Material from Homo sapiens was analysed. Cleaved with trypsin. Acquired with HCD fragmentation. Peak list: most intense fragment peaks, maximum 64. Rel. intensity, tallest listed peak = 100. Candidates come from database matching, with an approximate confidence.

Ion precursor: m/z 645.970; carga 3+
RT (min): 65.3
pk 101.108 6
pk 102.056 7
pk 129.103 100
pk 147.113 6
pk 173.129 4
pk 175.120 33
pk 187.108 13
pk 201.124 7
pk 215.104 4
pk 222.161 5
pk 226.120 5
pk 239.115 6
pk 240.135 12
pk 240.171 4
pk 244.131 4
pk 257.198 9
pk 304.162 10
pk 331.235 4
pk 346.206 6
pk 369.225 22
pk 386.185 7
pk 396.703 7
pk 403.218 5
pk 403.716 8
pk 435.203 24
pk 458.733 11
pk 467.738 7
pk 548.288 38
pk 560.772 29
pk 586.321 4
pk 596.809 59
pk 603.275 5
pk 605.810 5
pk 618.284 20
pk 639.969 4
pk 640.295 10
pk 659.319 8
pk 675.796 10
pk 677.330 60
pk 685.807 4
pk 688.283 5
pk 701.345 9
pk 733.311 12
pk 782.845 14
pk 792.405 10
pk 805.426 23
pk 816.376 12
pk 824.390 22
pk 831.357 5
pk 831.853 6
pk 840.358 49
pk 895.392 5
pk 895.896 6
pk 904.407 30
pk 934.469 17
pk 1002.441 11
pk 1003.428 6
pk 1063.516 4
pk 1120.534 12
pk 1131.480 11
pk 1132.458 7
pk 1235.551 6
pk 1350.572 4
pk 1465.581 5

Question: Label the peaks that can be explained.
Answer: 175.120 y1, 304.162 y2, 435.203 y3, 548.288 y4, 677.330 y5, 805.426 y6, 403.218 y6++, 934.469 y7, 467.738 y7++, 1063.516 y8, 1120.534 y9, 560.772 y9++, 1235.551 y10, 618.284 y10++, 675.796 y11++, 733.311 y12++, 782.845 y13++, 840.358 y14++, 904.407 y15++, 603.275 y15+++, 257.198 b2, 129.103 b2++, 586.321 b5, 701.345 b6, 816.376 b7, 1002.441 b9, 1131.480 b10, 659.319 y5-H2O, 458.733 y7-H2O++, 831.357 y14-H2O++, 831.853 y14-NH3++, 895.896 y15-NH3++, 240.171 b2-NH3, 685.807 b12-H2O++, 101.108 a1, 639.969 parent-H2O+++, 640.295 parent-NH3+++, 187.108 DV-CO internal, 215.104 DV internal, 244.131 KD internal, 102.056 immonium E

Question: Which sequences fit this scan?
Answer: KKDVDDDGEEKELMER, probability 0.99